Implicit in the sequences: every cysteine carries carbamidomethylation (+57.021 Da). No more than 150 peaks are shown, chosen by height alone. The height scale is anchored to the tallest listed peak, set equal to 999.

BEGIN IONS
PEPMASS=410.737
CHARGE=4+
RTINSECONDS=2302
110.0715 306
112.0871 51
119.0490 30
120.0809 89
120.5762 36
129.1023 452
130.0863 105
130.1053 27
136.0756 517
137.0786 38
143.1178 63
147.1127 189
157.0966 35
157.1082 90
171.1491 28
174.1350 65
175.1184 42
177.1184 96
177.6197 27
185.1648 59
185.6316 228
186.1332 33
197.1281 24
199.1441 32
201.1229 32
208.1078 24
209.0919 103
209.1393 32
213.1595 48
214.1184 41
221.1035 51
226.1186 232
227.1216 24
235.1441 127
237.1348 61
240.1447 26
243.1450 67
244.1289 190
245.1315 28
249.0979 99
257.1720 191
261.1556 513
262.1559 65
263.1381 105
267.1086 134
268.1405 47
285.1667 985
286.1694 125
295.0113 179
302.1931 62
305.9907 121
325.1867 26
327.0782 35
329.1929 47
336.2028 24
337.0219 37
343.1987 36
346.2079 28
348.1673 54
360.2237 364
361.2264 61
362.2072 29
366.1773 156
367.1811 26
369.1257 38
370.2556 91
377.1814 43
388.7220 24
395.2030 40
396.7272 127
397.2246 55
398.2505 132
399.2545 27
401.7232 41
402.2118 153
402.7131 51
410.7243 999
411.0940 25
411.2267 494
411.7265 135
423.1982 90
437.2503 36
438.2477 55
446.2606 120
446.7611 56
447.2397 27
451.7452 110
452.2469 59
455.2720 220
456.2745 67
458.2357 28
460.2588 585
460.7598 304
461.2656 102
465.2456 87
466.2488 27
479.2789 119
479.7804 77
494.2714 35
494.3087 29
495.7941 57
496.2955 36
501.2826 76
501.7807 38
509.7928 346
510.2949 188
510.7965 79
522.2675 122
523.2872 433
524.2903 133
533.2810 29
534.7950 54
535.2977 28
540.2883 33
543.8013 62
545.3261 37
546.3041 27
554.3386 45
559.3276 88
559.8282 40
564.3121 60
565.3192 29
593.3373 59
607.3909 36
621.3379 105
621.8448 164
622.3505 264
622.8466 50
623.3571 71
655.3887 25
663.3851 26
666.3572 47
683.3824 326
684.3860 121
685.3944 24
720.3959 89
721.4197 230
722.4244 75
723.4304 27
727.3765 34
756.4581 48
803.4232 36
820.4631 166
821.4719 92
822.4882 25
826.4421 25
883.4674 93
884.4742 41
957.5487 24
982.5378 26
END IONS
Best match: RQIGVEHVVVYVNK
Conf.: very high
Alternatives: none in contention
Mods: none; Calculated monoisotopic mass: 1638.9206 Da; Explained intensity: 67%; Backbone bonds with an ion: 11 of 13; Protein match: Elongation factor Tu, mitochondrial (TUFM, P49411); Residues: 172-185; Measured neutral mass: 1638.919 Da; Order not fixed by the main ion series: R1-Q2, H7-V8
Marked peaks: 110.0715 is imm H | 112.0871 is imm R-NH3 | 129.1023 is y1-H2O+ | 130.0863 is y1-NH3+ | 130.1053 is y1-H2O+ 13C | 136.0756 is imm Y | 137.0786 is imm Y 13C | 147.1127 is y1+ | 157.0966 is internal GV | 171.1491 is internal VV-CO | 199.1441 is internal VV | 209.1393 is internal HV-CO | 214.1184 is internal VN | 235.1441 is internal VY-CO | 237.1348 is internal HV | 243.1450 is y2-H2O+ | 244.1289 is y2-NH3+ | 245.1315 is y2-NH3+ 13C | 249.0979 is internal EH-H2O | 257.1720 is a2+ | 261.1556 is y2+ | 262.1559 is y2+ 13C | 263.1381 is internal VY | 267.1086 is internal EH | 268.1405 is b2-NH3+ | 285.1667 is b2+ | 286.1694 is b2+ 13C | 336.2028 is internal HVV | 343.1987 is y3-NH3+ | 348.1673 is internal VEH-H2O | 360.2237 is y3+ | 361.2264 is y3+ 13C | 362.2072 is internal VVY | 366.1773 is internal VEH | 367.1811 is internal VEH 13C | 370.2556 is a3+ | 377.1814 is internal YVN | 398.2505 is b3+ | 399.2545 is b3+ 13C | 401.7232 is b7-H2O++ | 402.2118 is b7-NH3++ | 402.7131 is b7-NH3++ 13C | 423.1982 is internal GVEH | 438.2477 is b4-NH3+ | 451.7452 is b8-NH3++ | 452.2469 is b8-NH3++ 13C | 455.2720 is b4+ | 456.2745 is b4+ 13C | 460.2588 is b8++ | 460.7598 is b8++ 13C | 461.2656 is b8++ 13C2 | 465.2456 is internal VEHV | 466.2488 is internal VEHV 13C | 479.2789 is y8++ | 479.7804 is y8++ 13C | 501.2826 is b9-NH3++ | 501.7807 is b9-NH3++ 13C | 509.7928 is b9++ | 510.2949 is b9++ 13C | 510.7965 is b9++ 13C2 | 523.2872 is y4+ | 524.2903 is y4+ 13C | 534.7950 is y9-H2O++ | 535.2977 is y9-H2O++ 13C | 543.8013 is y9++ | 554.3386 is b5+ | 559.3276 is b10++ | 559.8282 is b10++ 13C | 593.3373 is y10++ | 621.8448 is y11++ | 622.3505 is y5+ | 623.3571 is y5+ 13C | 655.3887 is a6+ | 666.3572 is b6-NH3+ | 683.3824 is b6+ | 684.3860 is b6+ 13C | 685.3944 is b6+ 13C2 | 721.4197 is y6+ | 722.4244 is y6+ 13C | 723.4304 is y6+ 13C2 | 820.4631 is parent++ | 957.5487 is y8+

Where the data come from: The sample is from Homo sapiens. Fragmentation: HCD.